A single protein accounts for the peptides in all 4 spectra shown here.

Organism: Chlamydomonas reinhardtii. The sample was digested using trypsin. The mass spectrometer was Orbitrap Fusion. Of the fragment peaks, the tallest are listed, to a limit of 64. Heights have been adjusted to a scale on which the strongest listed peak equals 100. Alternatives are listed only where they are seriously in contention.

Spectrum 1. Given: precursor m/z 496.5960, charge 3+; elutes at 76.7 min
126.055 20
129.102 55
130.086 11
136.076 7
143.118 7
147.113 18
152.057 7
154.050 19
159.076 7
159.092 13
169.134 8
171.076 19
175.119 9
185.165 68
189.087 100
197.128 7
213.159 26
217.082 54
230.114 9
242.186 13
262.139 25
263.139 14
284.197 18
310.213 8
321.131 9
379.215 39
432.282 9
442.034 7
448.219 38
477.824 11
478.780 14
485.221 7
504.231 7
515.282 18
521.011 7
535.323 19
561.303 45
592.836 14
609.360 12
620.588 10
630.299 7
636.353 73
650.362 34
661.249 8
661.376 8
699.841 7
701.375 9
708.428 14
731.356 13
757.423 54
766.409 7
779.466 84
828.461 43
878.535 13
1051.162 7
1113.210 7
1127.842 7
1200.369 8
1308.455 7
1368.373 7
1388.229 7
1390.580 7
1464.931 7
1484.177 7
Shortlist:
  SESDLKAPVLWDK (confidence 0.99)
Labelled peaks:
a2 189.087
y11^2 636.353
internal VL-CO 185.165
y1-H2O 129.102
y6 757.423
b2 217.082
y4 561.303
y7 828.461
y6^2 379.215
y3 448.219
internal VL 213.159
y2 262.139
y9^2 535.323
y1 147.113
y10^2 592.836
y8^2 478.780
internal LK 242.186
b7 731.356
imm(W) 159.092
y1-NH3 130.086
internal PVL 310.213
internal PV-CO 169.134
internal PV 197.128

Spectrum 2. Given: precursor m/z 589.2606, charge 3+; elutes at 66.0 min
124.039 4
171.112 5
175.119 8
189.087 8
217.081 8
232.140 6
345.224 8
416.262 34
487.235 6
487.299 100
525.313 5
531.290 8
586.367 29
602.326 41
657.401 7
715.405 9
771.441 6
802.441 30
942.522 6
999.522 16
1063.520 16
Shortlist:
  SEDNDM[Oxidation]ATDNAVAALGR (confidence 0.99)
Labelled peaks:
y5 487.299
y4 416.262
y6 586.367
y1 175.119
y3 345.224
b2 217.081
a2 189.087
y7 657.401
y2 232.140
y8 771.441
internal AV 171.112

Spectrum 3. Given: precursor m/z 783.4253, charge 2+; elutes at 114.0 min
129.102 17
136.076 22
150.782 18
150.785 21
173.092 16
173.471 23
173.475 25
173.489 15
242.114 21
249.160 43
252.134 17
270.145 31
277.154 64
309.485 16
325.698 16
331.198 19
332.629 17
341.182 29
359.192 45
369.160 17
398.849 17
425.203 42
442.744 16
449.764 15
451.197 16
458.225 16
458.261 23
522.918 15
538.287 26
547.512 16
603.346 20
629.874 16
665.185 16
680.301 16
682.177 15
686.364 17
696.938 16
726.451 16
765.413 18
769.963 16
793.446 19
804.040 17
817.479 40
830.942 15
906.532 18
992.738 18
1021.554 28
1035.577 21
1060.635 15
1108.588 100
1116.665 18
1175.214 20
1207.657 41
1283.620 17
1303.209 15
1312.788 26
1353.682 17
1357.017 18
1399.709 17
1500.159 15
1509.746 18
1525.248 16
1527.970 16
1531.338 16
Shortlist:
  VSTAVSDLAALIYDK (confidence 0.99)
Labelled peaks:
y10 1108.588
b4 359.192
y3 425.203
y11 1207.657
b3-H2O 270.145
b4-H2O 341.182
y9 1021.554
y4 538.287
b5 458.261
imm(Y) 136.076
y7 793.446
a4 331.198
y8 906.532
y1-H2O 129.102
Probable co-eluting peptide: IYIVDEDGKPVSIVTLTDVLR, 3+, precursor 782.44. Ions: b2 277.154, y5 603.346, y7 817.479, y10 1116.665, y12 1312.788

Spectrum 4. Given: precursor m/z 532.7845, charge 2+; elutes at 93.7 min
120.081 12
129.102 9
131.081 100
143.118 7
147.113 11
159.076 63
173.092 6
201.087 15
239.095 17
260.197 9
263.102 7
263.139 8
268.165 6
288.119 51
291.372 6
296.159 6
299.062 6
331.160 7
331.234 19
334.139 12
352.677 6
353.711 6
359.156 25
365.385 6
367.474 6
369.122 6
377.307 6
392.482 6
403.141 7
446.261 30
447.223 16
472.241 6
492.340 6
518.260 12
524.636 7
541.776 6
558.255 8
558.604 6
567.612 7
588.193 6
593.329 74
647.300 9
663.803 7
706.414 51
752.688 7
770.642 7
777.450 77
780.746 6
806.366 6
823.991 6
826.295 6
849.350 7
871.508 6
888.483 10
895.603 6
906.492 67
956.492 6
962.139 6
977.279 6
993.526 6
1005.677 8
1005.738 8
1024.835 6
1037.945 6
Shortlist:
  SAEAIFDALK (confidence 0.99)
Labelled peaks:
a2 131.081
y7 777.450
y5 593.329
y8 906.492
b2 159.076
b3 288.119
y6 706.414
y4 446.261
b4 359.156
y3 331.234
internal AIFD 447.223
internal AE 201.087
imm(F) 120.081
internal FDA 334.139
y1 147.113
y8-H2O 888.483
y1-H2O 129.102
y2 260.197
internal FD 263.102
a4 331.160
internal AE-CO 173.092
b5 472.241
y6^2 353.711

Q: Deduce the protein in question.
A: TOG domain-containing protein (CHLRE_14g633750v5, A0A2K3CZ10).

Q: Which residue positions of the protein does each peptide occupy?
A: SAEAIFDALK (34-43), SESDLKAPVLWDK (81-93), VSTAVSDLAALIYDK (122-136), SEDNDMATDNAVAALGR (990-1006).

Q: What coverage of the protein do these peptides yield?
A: 5% (55 of 1129 residues).